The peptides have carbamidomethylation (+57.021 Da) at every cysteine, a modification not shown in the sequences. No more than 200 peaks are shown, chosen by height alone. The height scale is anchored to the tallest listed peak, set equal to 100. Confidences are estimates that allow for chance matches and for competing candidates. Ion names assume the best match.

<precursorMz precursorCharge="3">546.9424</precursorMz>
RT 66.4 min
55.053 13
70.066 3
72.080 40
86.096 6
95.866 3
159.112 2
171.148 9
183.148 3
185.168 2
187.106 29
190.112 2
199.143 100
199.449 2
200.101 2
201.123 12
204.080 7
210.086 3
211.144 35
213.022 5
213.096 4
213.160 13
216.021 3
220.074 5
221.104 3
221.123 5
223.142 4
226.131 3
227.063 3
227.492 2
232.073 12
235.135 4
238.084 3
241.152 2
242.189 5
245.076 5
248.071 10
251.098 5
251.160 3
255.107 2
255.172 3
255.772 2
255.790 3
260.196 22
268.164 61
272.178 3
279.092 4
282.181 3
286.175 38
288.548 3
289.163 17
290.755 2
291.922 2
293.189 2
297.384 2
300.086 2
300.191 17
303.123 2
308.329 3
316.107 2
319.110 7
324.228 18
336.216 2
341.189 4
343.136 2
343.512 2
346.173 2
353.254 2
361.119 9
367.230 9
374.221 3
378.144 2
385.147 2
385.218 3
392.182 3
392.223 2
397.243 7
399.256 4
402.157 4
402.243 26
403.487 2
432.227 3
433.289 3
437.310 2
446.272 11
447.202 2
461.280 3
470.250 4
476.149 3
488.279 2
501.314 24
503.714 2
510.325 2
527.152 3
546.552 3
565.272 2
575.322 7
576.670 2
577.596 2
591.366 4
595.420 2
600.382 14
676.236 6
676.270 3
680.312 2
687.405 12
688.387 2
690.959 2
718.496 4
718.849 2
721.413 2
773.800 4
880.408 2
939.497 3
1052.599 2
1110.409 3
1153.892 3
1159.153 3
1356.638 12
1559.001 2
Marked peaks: 72.080 imm. V, 402.243 y_3, 501.314 y_4, 289.163 y_2, 600.382 y_5, 687.405 y_6, 201.123 b_2, 86.096 imm. L/I, 676.270 b_6, 385.218 y_3-NH3, 251.160 y_4++
Candidate: LSCAEDYLSVVLNR
Match probability: 99%
Intensity explained: 19%
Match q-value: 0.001
Neutral mass: 1637.805 Da

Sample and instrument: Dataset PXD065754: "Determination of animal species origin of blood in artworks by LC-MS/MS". Conditions of this sample: extract: tryptic peptide digest. Digestion was done with trypsin. Spectra were acquired on timsTOF HT.